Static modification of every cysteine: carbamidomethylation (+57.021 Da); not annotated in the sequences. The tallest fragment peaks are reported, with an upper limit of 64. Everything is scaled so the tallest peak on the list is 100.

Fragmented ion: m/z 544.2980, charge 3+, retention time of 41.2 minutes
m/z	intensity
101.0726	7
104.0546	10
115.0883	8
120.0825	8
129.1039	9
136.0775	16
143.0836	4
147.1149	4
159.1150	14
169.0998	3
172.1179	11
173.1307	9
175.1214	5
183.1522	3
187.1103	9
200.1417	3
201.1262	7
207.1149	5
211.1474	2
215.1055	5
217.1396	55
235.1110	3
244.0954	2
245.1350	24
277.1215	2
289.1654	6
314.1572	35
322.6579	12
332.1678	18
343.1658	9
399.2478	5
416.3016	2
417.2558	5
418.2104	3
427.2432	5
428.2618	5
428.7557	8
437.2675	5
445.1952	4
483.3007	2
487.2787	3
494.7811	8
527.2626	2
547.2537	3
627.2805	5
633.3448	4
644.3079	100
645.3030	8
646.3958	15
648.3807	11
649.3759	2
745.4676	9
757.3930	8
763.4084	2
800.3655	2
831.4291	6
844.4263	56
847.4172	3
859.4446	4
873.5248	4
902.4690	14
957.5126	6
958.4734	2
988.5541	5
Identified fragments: none made
Peptide candidates: unassigned
Precursor neutral mass: 1629.872 Da

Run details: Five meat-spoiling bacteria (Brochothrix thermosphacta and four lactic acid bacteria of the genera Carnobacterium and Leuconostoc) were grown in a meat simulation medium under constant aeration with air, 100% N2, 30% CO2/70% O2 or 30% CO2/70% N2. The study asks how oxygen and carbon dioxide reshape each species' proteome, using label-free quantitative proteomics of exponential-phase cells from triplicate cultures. Conditions of this sample: material: bacterial cells; medium: meat simulation medium; time: exponential growth phase. enzyme=trypsin. The instrument was Q Exactive HF-X, and the fragmentation method was HCD.